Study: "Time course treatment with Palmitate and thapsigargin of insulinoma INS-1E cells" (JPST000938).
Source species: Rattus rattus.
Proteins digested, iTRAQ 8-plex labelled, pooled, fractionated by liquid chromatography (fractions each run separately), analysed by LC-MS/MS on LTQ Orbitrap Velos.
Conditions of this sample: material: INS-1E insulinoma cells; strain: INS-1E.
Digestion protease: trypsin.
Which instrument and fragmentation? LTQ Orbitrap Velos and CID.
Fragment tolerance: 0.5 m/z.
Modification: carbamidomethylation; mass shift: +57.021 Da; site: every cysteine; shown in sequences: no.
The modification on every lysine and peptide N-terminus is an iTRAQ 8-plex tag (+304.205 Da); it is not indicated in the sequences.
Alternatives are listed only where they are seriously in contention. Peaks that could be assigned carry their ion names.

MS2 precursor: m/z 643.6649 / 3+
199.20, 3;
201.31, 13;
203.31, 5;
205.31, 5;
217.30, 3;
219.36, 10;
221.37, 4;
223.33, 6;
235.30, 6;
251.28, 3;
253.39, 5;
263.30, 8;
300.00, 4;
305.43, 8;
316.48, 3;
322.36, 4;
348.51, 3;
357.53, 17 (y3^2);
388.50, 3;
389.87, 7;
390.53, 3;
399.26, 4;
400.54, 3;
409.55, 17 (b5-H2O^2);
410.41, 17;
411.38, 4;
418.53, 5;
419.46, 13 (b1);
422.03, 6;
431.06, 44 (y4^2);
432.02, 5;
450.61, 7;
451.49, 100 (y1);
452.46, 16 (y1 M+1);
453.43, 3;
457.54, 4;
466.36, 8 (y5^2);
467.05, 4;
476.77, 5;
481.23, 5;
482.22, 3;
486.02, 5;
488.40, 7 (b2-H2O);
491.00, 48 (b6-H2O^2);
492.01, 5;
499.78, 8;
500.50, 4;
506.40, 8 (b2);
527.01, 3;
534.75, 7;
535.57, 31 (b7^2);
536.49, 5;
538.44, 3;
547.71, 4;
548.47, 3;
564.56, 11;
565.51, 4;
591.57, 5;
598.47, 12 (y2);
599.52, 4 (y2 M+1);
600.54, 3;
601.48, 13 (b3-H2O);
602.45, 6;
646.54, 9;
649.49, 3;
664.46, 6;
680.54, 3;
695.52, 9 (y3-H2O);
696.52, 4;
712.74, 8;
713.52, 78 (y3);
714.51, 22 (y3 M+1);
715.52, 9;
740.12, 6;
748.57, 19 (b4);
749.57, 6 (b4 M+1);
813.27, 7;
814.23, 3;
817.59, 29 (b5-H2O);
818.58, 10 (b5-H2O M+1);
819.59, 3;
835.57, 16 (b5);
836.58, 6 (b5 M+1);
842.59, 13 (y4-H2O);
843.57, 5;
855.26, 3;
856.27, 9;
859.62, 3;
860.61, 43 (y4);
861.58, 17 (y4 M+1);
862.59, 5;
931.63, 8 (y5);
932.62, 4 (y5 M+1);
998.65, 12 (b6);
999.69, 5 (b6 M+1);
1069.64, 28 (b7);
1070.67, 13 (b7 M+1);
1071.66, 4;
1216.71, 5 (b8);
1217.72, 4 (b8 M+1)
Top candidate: NSLESYAFN[Deamidated]M[Oxidation]K (0.99)
Mods: deamidation on N9 and oxidation on M10; Theoretical neutral mass: 1927.9811 Da; Error: -4.3 ppm; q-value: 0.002; Precursor neutral mass: 1927.973 Da; Residues the ladder does not order: L3-E4